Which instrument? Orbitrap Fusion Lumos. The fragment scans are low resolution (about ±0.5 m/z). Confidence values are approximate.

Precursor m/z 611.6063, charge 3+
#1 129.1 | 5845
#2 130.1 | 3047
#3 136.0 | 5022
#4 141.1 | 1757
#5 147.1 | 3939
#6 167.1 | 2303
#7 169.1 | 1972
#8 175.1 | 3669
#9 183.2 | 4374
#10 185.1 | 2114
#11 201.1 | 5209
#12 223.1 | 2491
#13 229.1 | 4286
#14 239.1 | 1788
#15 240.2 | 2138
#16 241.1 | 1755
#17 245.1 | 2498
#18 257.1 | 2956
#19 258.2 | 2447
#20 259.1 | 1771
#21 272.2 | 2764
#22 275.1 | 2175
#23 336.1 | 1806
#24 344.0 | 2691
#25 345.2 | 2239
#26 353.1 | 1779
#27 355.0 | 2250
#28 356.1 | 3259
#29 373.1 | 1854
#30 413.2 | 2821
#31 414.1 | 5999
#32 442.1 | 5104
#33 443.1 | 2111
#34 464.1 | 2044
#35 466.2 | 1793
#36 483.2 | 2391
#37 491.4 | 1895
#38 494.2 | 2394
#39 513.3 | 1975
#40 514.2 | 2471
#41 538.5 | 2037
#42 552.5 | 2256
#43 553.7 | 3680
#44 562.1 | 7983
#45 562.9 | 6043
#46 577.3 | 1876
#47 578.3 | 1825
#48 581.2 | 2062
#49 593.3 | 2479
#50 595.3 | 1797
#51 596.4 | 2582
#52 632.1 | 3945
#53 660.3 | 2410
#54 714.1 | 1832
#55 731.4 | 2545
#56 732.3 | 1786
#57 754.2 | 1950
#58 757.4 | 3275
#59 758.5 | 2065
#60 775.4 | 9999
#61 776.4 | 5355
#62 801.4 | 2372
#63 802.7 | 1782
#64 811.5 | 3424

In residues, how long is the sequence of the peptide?
Residues: 16.

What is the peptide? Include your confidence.
LDEDAS[Phospho]PLHPTSSQQK
How sure: 95%

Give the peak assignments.
m/z 129.1: y1-H2O
m/z 147.1: y1
m/z 201.1: a2
m/z 229.1: b2
m/z 275.1: y2
m/z 513.3: y9^2
m/z 562.1: y10^2
m/z 577.3: y5
m/z 660.3: y6-H2O
m/z 775.4: y7
m/z 776.4: y7 13C
m/z 811.5: y15-H3PO4^2

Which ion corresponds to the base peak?
At m/z 775.4: y7, corresponding to the last 7 residues (PTSSQQK), charge 1+.

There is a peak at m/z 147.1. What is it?
The ion y1 gives the peak at m/z 147.1; it corresponds to the last residue (K), charge 1+.

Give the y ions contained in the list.
y1, y2, y5, y7, y9 and y10.

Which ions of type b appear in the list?
b2.